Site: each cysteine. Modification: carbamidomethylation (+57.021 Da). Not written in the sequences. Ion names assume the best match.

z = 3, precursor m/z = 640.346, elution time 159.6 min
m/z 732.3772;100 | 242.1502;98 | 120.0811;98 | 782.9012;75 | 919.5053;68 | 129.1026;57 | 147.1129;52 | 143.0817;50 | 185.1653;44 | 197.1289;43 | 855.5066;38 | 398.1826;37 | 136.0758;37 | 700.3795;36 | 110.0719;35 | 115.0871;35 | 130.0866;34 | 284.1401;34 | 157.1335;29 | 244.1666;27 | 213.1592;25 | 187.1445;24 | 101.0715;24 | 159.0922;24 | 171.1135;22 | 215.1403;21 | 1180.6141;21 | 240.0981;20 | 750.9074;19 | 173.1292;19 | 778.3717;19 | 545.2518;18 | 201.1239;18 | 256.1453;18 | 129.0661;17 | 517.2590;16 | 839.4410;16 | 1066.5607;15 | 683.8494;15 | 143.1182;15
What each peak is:
- 147.11: y1
- 919.51: y8
- 1180.61: y10
- 683.85: y11^2
- 732.38: y12^2
- 782.90: y13^2
- 839.44: y14^2
- 143.08: b2
- 242.15: b3
- 129.10: y1-H2O
- 130.09: y1-NH3
- 855.51: y8-CH4SO
- 700.38: y12-CH4SO^2
- 115.09: a2
- 143.12: int(AV-CO)
- 171.11: int(AV)
- 185.17: int(VI-CO)
- 187.14: int(IT-CO)
- 197.13: int(IT-H2O)
- 213.16: int(VI)
- 215.14: int(IT)
- 256.15: int(PW-CO)
- 284.14: int(PW)
- 398.18: int(PWN)
- 545.25: int(PWNF)
- 120.08: F immonium
- 159.09: W immonium
Proposed peptide: AAVITPWNFPSAM(+15.99)ITRK
Posterior probability: 0.99
Alternatives: -
Chemical formula: C88H139N23O23S
Calculated mass: 1918.0135 Da
Intensity explained: 79%
Species: Homo sapiens
Measured neutral mass: 1918.016 Da

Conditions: The sample analysed here came from Homo sapiens. Sample conditions: method: Q Exactive, LC-MS/MS. Fragmentation by HCD.